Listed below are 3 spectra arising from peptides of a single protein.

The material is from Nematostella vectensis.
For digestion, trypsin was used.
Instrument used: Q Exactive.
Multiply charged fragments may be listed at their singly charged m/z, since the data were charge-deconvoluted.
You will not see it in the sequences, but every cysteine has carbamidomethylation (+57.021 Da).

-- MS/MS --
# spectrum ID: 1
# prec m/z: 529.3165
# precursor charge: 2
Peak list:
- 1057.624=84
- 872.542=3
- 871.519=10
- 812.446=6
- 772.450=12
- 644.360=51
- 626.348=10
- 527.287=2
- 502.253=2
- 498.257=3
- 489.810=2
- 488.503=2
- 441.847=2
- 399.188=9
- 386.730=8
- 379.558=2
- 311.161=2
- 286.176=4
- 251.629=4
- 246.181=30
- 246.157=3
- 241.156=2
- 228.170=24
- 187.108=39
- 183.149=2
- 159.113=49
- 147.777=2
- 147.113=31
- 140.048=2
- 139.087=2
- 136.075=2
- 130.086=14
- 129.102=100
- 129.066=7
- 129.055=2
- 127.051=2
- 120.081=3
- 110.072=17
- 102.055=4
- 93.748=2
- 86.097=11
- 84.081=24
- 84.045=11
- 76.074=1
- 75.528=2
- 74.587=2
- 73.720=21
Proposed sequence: SVVKPTAEVK, probability 99%
Labelled peaks: 84.045 imm E-H2O, 84.081 imm K-NH3, 102.055 imm E, 129.102 y1-H2O, 130.086 y1-NH3, 147.113 y1, 159.113 a2, 187.108 b2, 228.170 y2-H2O, 246.181 y2, 286.176 b3, 386.730 y7(2+), 399.188 internal PTAE, 498.257 internal PTAEV, 626.348 y6-H2O, 644.360 y6, 772.450 y7, 812.446 b8, 871.519 y8, 1057.624 precursor

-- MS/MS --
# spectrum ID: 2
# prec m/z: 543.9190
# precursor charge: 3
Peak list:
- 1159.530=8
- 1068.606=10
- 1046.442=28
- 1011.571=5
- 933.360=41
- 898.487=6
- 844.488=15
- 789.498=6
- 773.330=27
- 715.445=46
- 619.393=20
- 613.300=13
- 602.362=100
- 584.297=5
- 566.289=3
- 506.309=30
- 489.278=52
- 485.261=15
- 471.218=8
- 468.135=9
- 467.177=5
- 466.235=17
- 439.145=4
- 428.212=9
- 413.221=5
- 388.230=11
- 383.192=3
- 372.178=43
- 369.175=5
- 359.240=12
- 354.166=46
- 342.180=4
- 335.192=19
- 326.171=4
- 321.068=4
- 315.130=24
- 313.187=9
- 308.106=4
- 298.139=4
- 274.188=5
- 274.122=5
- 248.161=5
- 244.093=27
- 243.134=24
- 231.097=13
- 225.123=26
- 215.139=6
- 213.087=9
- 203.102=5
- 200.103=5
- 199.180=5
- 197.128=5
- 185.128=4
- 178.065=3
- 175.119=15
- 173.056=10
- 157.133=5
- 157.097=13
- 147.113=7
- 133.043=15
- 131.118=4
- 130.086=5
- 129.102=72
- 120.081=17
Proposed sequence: GVDGAAILCCFMSTK, probability 99%
Labelled peaks: 120.081 imm F, 129.102 a2, 130.086 y1-NH3, 133.043 imm C(cam), 147.113 y1, 157.097 b2, 200.103 internal GAA, 244.093 internal DGA, 248.161 y2, 313.187 internal GAAI, 315.130 internal DGAA, 335.192 y3, 439.145 internal CFM, 466.235 y4, 467.177 y7(2+), 468.135 internal CCF, 471.218 b6, 566.289 b7-H2O, 584.297 b7, 613.300 y5, 773.330 y6, 933.360 y7, 1046.442 y8, 1159.530 y9

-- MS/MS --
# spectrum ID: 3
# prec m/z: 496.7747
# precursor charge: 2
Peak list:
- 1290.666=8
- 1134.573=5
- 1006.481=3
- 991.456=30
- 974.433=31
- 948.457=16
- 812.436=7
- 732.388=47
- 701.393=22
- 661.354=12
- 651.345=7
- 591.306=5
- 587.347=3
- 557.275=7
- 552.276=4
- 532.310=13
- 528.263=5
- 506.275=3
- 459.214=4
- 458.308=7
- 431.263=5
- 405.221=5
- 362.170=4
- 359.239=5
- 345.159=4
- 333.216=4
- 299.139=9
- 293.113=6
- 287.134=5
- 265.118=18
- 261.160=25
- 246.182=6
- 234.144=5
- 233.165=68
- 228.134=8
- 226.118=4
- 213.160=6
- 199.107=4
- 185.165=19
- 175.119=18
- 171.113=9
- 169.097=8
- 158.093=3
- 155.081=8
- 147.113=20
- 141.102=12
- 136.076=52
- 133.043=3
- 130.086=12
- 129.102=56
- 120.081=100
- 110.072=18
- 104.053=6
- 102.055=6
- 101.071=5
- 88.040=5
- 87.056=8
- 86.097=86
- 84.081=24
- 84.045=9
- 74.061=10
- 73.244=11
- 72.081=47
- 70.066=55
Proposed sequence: FLAETGQVK, probability 99%
Labelled peaks: 72.081 imm V, 74.061 imm T, 84.045 imm E-H2O, 84.081 imm K-NH3, 86.097 imm L/I, 101.071 imm Q, 102.055 imm E, 120.081 imm F, 129.102 y1-H2O, 130.086 y1-NH3, 147.113 y1, 228.134 internal QV, 233.165 a2, 246.182 y2, 261.160 b2, 287.134 internal TGQ, 431.263 y4, 532.310 y5, 661.354 y6, 732.388 y7

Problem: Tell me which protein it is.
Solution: TIR domain-containing protein (NEMVEDRAFT_v1g243976, A7SAI7).

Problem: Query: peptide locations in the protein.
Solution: GVDGAAILCCFMSTK (49-63), SVVKPTAEVK (156-165), FLAETGQVK (180-188).

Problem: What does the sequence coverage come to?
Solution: They cover 34 of 303 residues (11%).